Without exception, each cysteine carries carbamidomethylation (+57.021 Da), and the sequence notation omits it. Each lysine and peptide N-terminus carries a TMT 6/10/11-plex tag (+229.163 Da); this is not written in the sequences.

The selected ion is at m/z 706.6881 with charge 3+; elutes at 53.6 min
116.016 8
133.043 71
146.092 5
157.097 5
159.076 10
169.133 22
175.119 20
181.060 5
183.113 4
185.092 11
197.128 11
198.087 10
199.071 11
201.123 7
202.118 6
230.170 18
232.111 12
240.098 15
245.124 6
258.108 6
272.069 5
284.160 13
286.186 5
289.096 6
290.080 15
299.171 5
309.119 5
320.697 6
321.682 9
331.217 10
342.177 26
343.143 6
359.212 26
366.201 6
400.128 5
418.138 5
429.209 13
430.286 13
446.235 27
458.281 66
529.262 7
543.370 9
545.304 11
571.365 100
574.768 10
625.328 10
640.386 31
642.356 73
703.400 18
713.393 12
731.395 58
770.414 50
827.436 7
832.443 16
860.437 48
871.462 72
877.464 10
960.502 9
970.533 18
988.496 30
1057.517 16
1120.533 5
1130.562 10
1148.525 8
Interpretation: EVLCEQCVTGAPVSPSR (confidence 99%)
Mods: only the fixed ones
Calculated mass: 2117.0448 Da
Mass error: -1.1 ppm
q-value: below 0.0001
Neutral mass: 2117.042 Da
Residues the ladder does not order: S14-S16
Marked peaks: 571.365: b3; 642.356: y6; 871.462: y9; 133.043: Imm-C(cam); 458.281: b2; 731.395: b4; 770.414: y8; 860.437: b5; 988.496: b6; 446.235: y4; 359.212: b1; 342.177: y3-NH3; 169.133: internal-PV-CO; 175.119: y1; 703.400: a4; 970.533: y10; 230.170: intact tag; 832.443: a5; 290.080: internal-CE; 240.098: internal-EQ-H2O; 430.286: a2; 429.209: y4-NH3; 284.160: internal-PVS; 713.393: y7; 197.128: internal-PV; 185.092: internal-SP; 545.304: y5; 625.328: y6-NH3; 159.076: internal-TG; 331.217: a1; 1130.562: y11; 321.682: y6^2; 543.370: a3; 960.502: a6; 1148.525: b7; 201.123: internal-VT; 245.124: y2-NH3; 258.108: internal-EQ; 289.096: internal-QC; 1120.533: a7; 157.097: internal-SP-CO; 418.138: internal-CEQ; 272.069: internal-CE-H2O; 400.128: internal-CEQ-H2O; 183.113: internal-VT-H2O

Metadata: The sample is from Drosophila melanogaster. The study asks how the Cul4-DDB1 substrate receptor BRWD3 controls H3K4 methylation in Drosophila. Anti-HA immunoprecipitates from embryos expressing BRWD3-HA and from Oregon-R control embryos (three biological replicates each) were TMT-labelled, pooled and analysed together to find BRWD3 interactors. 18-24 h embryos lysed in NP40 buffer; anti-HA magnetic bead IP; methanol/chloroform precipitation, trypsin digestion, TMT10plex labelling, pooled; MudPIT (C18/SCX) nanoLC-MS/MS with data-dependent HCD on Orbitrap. Sample conditions: material: embryos; time: 18-24 h after egg laying; extract: anti-HA immunoprecipitation; mixed conditions: BRWD3-HA IP and Oregon-R control IP, 3 replicates each. Digested with trypsin. MS/MS on Orbitrap Fusion, fragmentation by HCD.